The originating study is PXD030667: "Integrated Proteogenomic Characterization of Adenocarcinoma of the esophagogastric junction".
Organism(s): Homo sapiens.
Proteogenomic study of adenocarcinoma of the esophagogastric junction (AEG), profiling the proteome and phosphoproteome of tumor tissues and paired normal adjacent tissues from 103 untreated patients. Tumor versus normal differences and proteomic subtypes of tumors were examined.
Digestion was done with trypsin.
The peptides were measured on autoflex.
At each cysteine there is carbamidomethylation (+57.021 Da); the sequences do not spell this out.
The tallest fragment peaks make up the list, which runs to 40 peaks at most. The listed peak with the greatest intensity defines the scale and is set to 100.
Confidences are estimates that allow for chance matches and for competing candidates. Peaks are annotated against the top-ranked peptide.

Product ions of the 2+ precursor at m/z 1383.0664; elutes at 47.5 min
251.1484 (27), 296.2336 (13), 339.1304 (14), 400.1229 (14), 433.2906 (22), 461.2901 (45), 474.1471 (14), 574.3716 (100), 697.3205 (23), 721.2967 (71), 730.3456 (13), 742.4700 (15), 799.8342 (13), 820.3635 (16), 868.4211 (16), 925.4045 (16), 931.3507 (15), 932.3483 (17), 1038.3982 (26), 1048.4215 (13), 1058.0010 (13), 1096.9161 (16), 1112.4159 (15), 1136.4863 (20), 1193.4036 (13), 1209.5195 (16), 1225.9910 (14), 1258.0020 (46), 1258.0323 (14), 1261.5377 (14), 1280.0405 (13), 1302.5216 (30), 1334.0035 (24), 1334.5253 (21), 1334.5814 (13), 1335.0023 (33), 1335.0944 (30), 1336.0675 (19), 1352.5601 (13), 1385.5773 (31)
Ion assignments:
721.2967,y6
820.3635,y7 +V
1258.0020,y21(2+)
251.1484,b2 +HL
461.2901,b4 +PL
574.3716,b5 +L
742.4700,b7 +PA
433.2906,a4
First choice: HLPLLPAES(+79.97)EEEDEM(+15.99)EVEDQDSK
Match confidence: 70%
Other possibilities: another sequence or form (confidence 30%)